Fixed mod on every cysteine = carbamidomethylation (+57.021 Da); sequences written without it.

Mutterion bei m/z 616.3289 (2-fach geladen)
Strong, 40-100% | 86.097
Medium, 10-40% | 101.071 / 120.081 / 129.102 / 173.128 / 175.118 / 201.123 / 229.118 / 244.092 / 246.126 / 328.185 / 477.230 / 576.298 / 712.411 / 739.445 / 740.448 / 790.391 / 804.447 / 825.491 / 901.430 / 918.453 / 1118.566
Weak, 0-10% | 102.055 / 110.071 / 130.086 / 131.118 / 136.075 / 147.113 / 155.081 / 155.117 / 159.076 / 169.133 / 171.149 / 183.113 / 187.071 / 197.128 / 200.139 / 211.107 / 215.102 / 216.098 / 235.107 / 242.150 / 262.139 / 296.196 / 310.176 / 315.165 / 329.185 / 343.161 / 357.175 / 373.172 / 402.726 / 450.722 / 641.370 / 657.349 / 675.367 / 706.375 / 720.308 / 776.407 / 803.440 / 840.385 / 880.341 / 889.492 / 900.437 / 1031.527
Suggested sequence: ISLQDVVSQDK, almost certain, 99%
Mass error: -1.9 ppm; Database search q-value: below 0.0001; Protein match: Ras GTPase-activating-like protein IQGAP1,Ras GTPase-activating-like protein IQGAP3,Ras GTPase-activating-like protein IQGAP2 (MEDL_30399, A0A8S3S8P5); Protein's organism: Mytilus edulis; Observed mass: 1230.643 Da; Order not shown by the fragments: S8-Q9
Peaks accounted for:
| m/z | ion |
|---|---|
| 86.097 | Imm-L/I |
| 101.071 | Imm-Q |
| 129.102 | y1-H2O |
| 130.086 | y1-NH3 |
| 147.113 | y1 |
| 173.128 | a2 |
| 183.113 | b2-H2O |
| 201.123 | b2 |
| 215.102 | internal DV |
| 216.098 | internal SQ |
| 242.150 | internal LQ |
| 244.092 | internal QD |
| 262.139 | y2 |
| 296.196 | b3-H2O |
| 315.165 | internal VSQ |
| 329.185 | y6-H2O++ |
| 343.161 | internal QDV |
| 357.175 | internal LQD |
| 373.172 | y3-NH3 |
| 450.722 | y8-H2O++ |
| 477.230 | y4 |
| 576.298 | y5 |
| 657.349 | y6-H2O |
| 675.367 | y6 |
| 790.391 | y7 |
| 900.437 | y8-H2O |
| 901.430 | y8-NH3 |
| 918.453 | y8 |
| 1031.527 | y9 |
| 1118.566 | y10 |

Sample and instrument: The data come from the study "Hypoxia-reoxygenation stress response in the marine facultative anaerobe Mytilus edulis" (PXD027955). Species sampled: Mytilus edulis. Protease: trypsin. Analysis was carried out on Q Exactive.